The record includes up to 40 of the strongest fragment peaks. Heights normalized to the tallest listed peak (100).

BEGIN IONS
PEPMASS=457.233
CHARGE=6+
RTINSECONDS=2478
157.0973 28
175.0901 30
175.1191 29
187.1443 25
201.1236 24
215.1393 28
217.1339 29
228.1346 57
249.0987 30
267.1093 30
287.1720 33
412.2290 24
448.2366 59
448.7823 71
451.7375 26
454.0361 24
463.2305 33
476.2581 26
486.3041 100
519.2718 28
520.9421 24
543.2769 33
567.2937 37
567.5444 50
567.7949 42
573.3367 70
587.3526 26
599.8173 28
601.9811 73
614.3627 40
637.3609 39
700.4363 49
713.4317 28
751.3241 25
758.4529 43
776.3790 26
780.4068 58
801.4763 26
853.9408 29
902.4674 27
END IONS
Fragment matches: y17(3+) at 601.9811, y5 at 573.3367, y15(2+) at 780.4068, b3 at 228.1346, y7 at 758.4529, y11(2+) at 637.3609, PVEH internal at 463.2305, y5(2+) at 287.1720, y16(2+) at 853.9408, y1 at 175.1191, b2 at 157.0973, y17(2+) at 902.4674
Suggested sequence: GVAMNPVEHPFGGGN[Deamidated]HQHIGKPSTIR
Confidence in the match: 0.85
Other candidates: another sequence or form 0.15
Matched intensity: 35%; Cleavages seen: 9 of 25; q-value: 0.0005; Residues whose order the peaks leave open: G1-V2, M4-H9, G12-N15, H16-I19, G20-K21, P22-I25

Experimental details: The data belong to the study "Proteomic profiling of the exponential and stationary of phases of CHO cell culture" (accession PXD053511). Sample source (organism): Cricetulus griseus. Sample details: strain: CHO-K1GS (non-antibody producing); material: cell pellet; medium: CD FortiCHO with 4 mM L-glutamine; treatment: cycloheximide before harvest; dose: 100 µg/ml for 5 min; time: 96 h (exponential phase). The proteins were cleaved with trypsin. Tandem mass spectra were obtained on Orbitrap Eclipse by means of HCD fragmentation.